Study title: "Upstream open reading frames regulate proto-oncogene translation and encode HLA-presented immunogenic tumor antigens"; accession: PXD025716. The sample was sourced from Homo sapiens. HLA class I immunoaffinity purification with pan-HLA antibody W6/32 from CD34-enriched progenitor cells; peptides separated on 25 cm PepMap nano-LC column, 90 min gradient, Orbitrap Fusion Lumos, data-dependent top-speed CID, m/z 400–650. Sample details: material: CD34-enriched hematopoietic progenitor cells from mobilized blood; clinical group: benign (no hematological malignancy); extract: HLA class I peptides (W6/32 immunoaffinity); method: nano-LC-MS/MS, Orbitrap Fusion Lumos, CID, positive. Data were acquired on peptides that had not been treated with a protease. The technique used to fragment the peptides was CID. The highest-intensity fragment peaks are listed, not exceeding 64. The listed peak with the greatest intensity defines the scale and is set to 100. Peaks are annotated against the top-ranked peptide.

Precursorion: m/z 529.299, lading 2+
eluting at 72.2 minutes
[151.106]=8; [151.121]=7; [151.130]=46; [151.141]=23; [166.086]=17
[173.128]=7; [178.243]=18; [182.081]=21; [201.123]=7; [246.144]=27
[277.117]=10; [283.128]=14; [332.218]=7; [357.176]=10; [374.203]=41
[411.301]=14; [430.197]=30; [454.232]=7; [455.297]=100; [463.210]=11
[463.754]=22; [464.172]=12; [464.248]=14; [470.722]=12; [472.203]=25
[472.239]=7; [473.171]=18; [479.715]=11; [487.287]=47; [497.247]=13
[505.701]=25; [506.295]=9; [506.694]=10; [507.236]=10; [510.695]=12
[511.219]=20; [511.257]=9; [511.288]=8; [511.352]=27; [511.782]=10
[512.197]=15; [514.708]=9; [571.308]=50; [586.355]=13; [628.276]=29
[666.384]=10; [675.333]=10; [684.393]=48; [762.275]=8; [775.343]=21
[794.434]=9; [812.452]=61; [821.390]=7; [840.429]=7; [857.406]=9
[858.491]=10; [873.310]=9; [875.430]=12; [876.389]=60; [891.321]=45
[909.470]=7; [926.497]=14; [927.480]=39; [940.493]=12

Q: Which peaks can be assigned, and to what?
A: 246.144 y(2) | 374.203 y(3) | 487.287 y(4) | 586.355 y(5) | 472.239 b(4) | 571.308 b(5) | 684.393 b(6) | 812.452 b(7) | 926.497 b(8) | 357.176 y(3)-NH3 | 454.232 b(4)-H2O | 666.384 b(6)-H2O | 794.434 b(7)-H2O | 909.470 b(8)-NH3

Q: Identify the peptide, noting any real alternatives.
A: {"QLTEVLQNL": 0.90, "LETQVIQLN": 0.10}
More than one sequence is compatible with the scan.

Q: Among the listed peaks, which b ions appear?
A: b4, b5, b6, b7 and b8.

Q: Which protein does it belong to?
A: Tetratricopeptide repeat protein 17 (TTC17, Q96AE7), residues 979 to 987.

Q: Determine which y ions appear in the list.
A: y2, y3, y4 and y5.

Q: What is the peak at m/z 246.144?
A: m/z 246.144: y(2), the last 2 residues (NL), charge 1+.